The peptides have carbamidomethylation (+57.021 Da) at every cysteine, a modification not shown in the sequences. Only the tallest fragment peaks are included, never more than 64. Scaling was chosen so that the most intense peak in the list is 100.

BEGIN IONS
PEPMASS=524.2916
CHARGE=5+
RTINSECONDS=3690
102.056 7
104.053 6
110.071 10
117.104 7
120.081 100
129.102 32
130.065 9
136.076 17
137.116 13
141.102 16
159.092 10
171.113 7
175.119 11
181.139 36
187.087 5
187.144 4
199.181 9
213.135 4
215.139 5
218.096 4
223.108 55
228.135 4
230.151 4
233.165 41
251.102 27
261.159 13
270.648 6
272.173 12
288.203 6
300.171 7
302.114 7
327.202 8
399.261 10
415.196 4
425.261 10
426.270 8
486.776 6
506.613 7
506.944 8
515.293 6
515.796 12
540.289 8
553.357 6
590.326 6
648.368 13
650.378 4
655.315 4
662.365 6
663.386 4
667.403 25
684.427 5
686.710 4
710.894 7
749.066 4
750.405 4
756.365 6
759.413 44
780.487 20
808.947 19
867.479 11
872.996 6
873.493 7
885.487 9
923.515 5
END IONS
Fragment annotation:
| m/z | ion |
|---|---|
| 175.119 | y1+ +R |
| 288.203 | y2+ +I |
| 425.261 | y3+ +H |
| 213.135 | y3++ |
| 540.289 | y4+ +D |
| 270.648 | y4++ |
| 655.315 | y5+ +D |
| 756.365 | y6+ +T |
| 662.365 | y11++ |
| 759.413 | y13++ +PP |
| 506.613 | y13+++ |
| 808.947 | y14++ +V |
| 872.996 | y15++ +K |
| 923.515 | y16++ +T |
| 648.368 | y17+++ +P |
| 686.710 | y18+++ +D |
| 261.159 | b2+ +FL |
| 750.405 | y13-H2O++ |
| 590.326 | b10-H2O++ |
| 873.493 | b15-NH3++ |
| 233.165 | a2+ |
| 171.113 | internal AV |
| 230.151 | internal TK |
| 272.173 | internal LW-CO |
| 300.171 | internal LW |
| 302.114 | internal WD |
| 327.202 | internal PTK |
| 415.196 | internal LWD |
| 426.270 | internal PTKV |
| 110.071 | H immonium |
| 120.081 | F immonium |
| 159.092 | W immonium |
| 506.944 | y13+++ 13C |
Plausible peptides: {"FLLWDPTKVPPRLQAVTDDHIR": "99%"}
Modified residues: none; Monoisotopic mass: 2616.4176 Da; Precursor error: +1.5 ppm; From protein: Flavin reductase (NADPH) (BLVRB, P30043); Stretches of unproven order: F1-L2, L3-W4, R12-V16

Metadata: The specimen is from Homo sapiens. Recorded for this sample: strain: MCF-7; material: cell lysate; method: SILAC, Q Exactive; silac pair: MCF-7 vs MCF-7 control. The data were collected using HCD fragmentation.